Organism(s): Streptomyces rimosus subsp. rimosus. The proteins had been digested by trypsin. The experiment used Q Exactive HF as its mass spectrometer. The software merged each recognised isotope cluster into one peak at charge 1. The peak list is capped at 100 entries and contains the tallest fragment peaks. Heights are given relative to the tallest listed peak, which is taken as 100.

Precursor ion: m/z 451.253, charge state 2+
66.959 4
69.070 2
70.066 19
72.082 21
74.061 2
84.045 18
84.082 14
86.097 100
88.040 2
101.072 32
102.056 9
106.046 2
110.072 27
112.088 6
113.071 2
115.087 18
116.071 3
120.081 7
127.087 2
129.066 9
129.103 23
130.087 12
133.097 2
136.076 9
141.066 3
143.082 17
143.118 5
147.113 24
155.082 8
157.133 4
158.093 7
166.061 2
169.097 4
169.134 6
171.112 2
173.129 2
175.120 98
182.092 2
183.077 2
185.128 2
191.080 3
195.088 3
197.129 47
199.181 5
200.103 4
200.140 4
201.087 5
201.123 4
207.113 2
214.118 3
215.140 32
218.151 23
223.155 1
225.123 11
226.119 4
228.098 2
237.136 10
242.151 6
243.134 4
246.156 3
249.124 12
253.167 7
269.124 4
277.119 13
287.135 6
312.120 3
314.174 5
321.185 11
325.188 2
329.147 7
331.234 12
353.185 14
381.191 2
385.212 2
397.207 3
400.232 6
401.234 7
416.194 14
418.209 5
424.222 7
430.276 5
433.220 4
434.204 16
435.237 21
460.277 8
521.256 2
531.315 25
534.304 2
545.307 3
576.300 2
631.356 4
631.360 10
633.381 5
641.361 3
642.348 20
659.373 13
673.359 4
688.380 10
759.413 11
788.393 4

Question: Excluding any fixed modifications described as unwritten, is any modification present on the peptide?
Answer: The answer is no.

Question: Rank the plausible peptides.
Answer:
#1 ELQAEIAK | high

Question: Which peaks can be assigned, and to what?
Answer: 86.10 = immonium L/I, 101.07 = immonium Q, 215.14 = a2, 531.32 = y5, 147.11 = y1, 218.15 = y2, 129.10 = y1-H2O, 642.35 = y6-NH3, 84.05 = immonium E-H2O, 353.19 = b3-H2O, 84.08 = immonium K-NH3, 659.37 = y6, 130.09 = y1-NH3, 331.23 = y3, 225.12 = b2-H2O, 321.19 = y6-H2O++, 102.06 = a1, 460.28 = y4, 424.22 = b4-H2O, 329.15 = internal QAE, 314.17 = internal AEI, 201.12 = y2-NH3, 200.14 = y2-H2O, 243.13 = b2, 641.36 = y6-H2O, 385.21 = internal AEIA